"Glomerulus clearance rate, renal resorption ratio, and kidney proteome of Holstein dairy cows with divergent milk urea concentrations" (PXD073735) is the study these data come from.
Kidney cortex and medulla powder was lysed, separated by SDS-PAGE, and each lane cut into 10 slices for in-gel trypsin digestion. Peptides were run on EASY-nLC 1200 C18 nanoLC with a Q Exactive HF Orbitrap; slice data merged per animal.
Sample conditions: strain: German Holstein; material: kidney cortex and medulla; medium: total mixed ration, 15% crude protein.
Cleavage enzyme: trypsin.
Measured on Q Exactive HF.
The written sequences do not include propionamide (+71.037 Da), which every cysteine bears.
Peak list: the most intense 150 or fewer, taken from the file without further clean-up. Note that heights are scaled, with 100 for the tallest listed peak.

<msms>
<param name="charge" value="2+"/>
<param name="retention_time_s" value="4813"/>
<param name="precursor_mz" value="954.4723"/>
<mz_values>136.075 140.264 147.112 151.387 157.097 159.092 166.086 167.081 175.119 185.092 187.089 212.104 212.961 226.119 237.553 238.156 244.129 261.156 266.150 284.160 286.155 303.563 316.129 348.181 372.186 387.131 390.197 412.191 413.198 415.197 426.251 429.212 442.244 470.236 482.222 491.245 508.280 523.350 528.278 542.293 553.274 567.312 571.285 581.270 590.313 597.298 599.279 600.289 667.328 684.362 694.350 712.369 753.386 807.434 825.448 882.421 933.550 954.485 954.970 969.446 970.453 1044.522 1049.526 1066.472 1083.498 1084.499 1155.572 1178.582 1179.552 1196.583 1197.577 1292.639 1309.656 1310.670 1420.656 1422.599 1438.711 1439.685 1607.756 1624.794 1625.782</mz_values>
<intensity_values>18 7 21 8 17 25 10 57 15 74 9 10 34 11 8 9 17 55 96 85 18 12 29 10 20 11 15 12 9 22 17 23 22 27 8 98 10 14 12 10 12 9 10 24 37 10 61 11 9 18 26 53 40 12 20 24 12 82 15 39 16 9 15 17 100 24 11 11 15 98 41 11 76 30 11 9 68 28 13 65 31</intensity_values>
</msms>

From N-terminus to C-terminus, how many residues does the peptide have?
The peptide has 16 residues.

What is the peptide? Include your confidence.
PSVWELLNSEYVTENK [almost certain, 99%]

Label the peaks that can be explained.
immonium Y at 136.075; y1 at 147.112; a2 at 157.097; immonium W at 159.092; b2-H2O at 167.081; b2 at 185.092; y2-NH3 at 244.129; y2 at 261.156; b3-H2O at 266.150; b3 at 284.160; internal-VW at 286.155; internal-WE at 316.129; y3-H2O at 372.186; y3 at 390.197; internal-VWE at 415.197; internal-WEL at 429.212; a4 at 442.244; b4 at 470.236; y4 at 491.245; internal-VWEL at 528.278; internal-WELL at 542.293; a5 at 571.285; b5-H2O at 581.270; y5 at 590.313; b5 at 599.279; b6-H2O at 694.350; b6 at 712.369; y6 at 753.386; b7-H2O at 807.434; b7 at 825.448; y7 at 882.421; y8 at 969.446; y8 isotope at 970.453; y9-NH3 at 1066.472; y9 at 1083.498; y9 isotope at 1084.499; b10 at 1155.572; y10-H2O at 1178.582; y10-NH3 at 1179.552; y10 at 1196.583; y10 isotope at 1197.577; y11-NH3 at 1292.639; y11 at 1309.656; y11 isotope at 1310.670; y12 at 1438.711; y13-NH3 at 1607.756; y13 at 1624.794

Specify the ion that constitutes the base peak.
m/z 1083.498 is labelled y9, which refers to the last 9 residues (NSEYVTENK), charge 1+.

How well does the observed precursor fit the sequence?
The calculated m/z comes out at 954.4729, for an error of -0.6 ppm.